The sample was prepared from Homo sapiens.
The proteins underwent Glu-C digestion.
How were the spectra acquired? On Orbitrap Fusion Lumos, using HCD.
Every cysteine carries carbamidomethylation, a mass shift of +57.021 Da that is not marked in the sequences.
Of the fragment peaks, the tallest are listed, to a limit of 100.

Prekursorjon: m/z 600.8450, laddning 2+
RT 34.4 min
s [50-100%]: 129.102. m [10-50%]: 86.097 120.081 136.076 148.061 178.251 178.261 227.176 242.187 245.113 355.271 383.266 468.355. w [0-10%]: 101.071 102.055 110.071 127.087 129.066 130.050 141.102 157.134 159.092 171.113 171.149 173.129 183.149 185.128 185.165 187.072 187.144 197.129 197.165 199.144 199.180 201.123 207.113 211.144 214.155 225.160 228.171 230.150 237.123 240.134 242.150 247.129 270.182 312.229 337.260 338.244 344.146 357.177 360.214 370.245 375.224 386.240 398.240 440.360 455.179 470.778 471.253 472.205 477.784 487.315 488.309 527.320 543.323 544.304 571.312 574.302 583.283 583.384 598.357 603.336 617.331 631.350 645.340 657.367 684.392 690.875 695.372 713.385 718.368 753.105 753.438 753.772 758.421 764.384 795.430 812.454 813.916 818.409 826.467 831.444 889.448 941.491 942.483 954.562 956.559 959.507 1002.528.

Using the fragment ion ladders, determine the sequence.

The uncharged mass of the precursor at m/z 600.8450 (2+) is 1199.675 Da.

Beginning at water plus a proton (19.018), read the y ions from the C-terminus:
y1 148.061: +129.043 = E
y2 247.129: +99.068 = V
y3 375.224: +128.095 = K
y4 488.309: +113.085 = L/I
y5 603.336: +115.027 = D
y6 718.368: +115.032 = D
y7 831.444: +113.076 = L/I
y8 959.507: +128.063 = Q
Remaining mass between the last y ion and MH+: 241.18 = a gap consistent with K + L/I

b fragments, read from the N-terminus, starting with one proton (1.007):
b2 242.187: +241.180 = a gap consistent with K + L/I
b3 370.245: +128.058 = Q
b5 598.357: +228.112 = a gap consistent with D + L/I, or E + V, or M + P
b6 713.385: +115.028 = D
b7 826.467: +113.082 = L/I
b8 954.562: +128.095 = K
Interval from the last b ion to the full peptide (MH+ less H2O): 228.11 = a gap consistent with D + L/I, or E + V, or M + P

Together the steps give [gap 241.180]QLDDLKVE, with each open stretch written as its mass. L = Leu or Ile.

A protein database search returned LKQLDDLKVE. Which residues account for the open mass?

241.180 = LK (calculated 241.179)
Its calculated mass is 1199.676 Da, and the precursor gives 1199.675.

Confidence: 99%
Fragment assignments:
mz,ion
86.097,imm. L/I
101.071,imm. Q
102.055,imm. E
130.050,y1-H2O
148.061,y1
225.160,b2-NH3
242.187,b2
247.129,y2
344.146,LDD internal
357.177,QLD internal
370.245,b3
375.224,y3
471.253,y8-H2O^2
472.205,QLDD internal
477.784,b8^2
488.309,y4
527.320,b9^2
544.304,y9^2
598.357,b5
603.336,y5
695.372,b6-H2O
713.385,b6
718.368,y6
826.467,b7
831.444,y7
941.491,y8-H2O
942.483,y8-NH3
954.562,b8
959.507,y8